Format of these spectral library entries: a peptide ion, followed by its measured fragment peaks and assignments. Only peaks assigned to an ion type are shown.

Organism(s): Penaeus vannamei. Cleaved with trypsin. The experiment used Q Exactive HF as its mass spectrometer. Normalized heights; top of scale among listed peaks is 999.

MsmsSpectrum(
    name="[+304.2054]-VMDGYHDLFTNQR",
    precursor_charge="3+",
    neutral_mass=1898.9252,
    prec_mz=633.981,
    ions=[(110.0714,999,"H immonium"),(136.0756,302,"Y immonium"),(175.1187,156,"y1"),(404.2791,289,"b1"),(515.7562,160,"y8++"),(518.2645,112,"y4"),(561.7600,283,"b7++"),(665.3352,260,"y5"),(707.3666,205,"b4"),(778.4183,294,"y6"),(842.4332,166,"a5"),(870.4343,234,"b5"),(893.4479,382,"y7"),(1030.5057,74,"y8")]
)
Match confidence: 99%

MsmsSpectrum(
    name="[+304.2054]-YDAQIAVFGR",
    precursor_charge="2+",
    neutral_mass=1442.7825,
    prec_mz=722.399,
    ions=[(136.0752,261,"Y immonium"),(175.1187,615,"y1"),(362.1814,185,"y3-NH3"),(379.2091,178,"y3"),(440.2756,202,"a1"),(468.2724,323,"b1"),(549.3157,221,"y5"),(583.2999,529,"b2"),(782.3919,251,"b4"),(861.4915,999,"y8"),(966.5248,238,"b6"),(976.5247,409,"y9")]
)
Match confidence: 99%

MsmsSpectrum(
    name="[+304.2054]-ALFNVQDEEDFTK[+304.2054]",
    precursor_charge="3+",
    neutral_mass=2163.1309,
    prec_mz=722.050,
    ions=[(102.0552,193,"E immonium"),(376.2462,577,"b1"),(451.3144,999,"y1"),(489.3316,481,"b2"),(552.3641,529,"y2"),(636.3997,279,"b3"),(699.4374,228,"y3"),(750.4478,820,"b4"),(814.4595,177,"y4"),(849.5138,246,"b5")]
)
Match confidence: 99%